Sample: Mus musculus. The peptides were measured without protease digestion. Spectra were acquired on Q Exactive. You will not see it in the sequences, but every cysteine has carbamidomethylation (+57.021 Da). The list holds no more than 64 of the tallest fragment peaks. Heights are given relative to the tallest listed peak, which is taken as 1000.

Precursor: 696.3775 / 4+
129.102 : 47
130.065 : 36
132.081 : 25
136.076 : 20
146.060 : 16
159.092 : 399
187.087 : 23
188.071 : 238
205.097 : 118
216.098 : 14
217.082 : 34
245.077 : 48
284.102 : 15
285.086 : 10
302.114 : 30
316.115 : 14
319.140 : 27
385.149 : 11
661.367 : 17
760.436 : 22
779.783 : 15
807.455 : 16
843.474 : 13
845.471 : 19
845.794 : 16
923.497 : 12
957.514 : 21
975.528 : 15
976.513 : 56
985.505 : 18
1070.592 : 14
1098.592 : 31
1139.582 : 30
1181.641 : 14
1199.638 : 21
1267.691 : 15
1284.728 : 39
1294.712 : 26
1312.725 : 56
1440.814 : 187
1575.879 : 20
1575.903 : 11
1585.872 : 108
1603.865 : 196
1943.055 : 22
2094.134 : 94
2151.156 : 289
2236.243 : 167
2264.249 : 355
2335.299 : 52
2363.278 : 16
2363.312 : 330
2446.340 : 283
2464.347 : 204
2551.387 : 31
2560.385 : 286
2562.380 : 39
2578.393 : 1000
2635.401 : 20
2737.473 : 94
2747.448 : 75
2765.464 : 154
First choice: DEAQSKRGILTLKYPIEHGIITNW (near certain, 99%)
Monoisotopic mass: 2781.4814 Da
Precursor error: -0.2 ppm
Share of listed intensity explained: 65%
Neutral mass: 2781.481 Da
Fragment annotation: 205.097: y1, 319.140: y2, 245.077: b2, 316.115: b3, 985.505: b9, 1098.592: b10, 1199.638: b11, 1312.725: b12, 1440.814: b13, 1603.865: b14, 1943.055: b17, 2363.312: b21, 2464.347: b22, 2578.393: b23, 187.087: y1-H2O, 302.114: y2-NH3, 1294.712: b12-H2O, 1585.872: b14-H2O, 2446.340: b22-H2O, 2560.385: b23-H2O, 217.082: a2, 957.514: a9, 1070.592: a10, 1284.728: a12, 1575.879: a14, 2335.299: a21, 216.098: int QS, 136.076: immonium Y, 159.092: immonium W